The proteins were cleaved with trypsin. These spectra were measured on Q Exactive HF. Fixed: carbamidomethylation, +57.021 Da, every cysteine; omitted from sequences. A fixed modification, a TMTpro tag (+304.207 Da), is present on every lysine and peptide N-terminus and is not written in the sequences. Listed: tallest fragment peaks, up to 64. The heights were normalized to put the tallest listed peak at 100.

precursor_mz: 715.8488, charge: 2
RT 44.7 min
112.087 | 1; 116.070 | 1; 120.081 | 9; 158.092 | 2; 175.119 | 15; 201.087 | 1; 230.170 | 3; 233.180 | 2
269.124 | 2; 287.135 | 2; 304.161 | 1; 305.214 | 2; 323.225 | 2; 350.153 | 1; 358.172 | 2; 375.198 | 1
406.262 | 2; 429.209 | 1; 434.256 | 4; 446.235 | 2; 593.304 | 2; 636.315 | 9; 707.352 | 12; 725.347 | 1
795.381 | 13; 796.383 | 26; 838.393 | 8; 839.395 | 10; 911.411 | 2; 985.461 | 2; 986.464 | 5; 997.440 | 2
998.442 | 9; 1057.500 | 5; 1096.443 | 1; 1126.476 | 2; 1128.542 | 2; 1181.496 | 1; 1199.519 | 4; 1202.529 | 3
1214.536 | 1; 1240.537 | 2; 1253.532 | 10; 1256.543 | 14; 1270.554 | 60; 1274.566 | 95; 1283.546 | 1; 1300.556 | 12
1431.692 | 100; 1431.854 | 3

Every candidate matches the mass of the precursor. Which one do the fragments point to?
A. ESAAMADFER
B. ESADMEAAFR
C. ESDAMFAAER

C; ESDAMFAAER. The matched b and y ions number 4 for A, 6 for B and 12 for C.

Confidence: 0.99
Assigned peaks:
mz,ion
112.09,immonium R-NH3
120.08,immonium F
158.09,y1-NH3
175.12,y1
287.14,y2-NH3
304.16,y2
305.21,whole tag
358.17,y3-NH3
375.20,y3
406.26,a1
429.21,y4-NH3
434.26,b1
446.24,y4
593.30,y5
636.32,b3
707.35,b4
795.38,y7
838.39,b5
985.46,b6
997.44,y9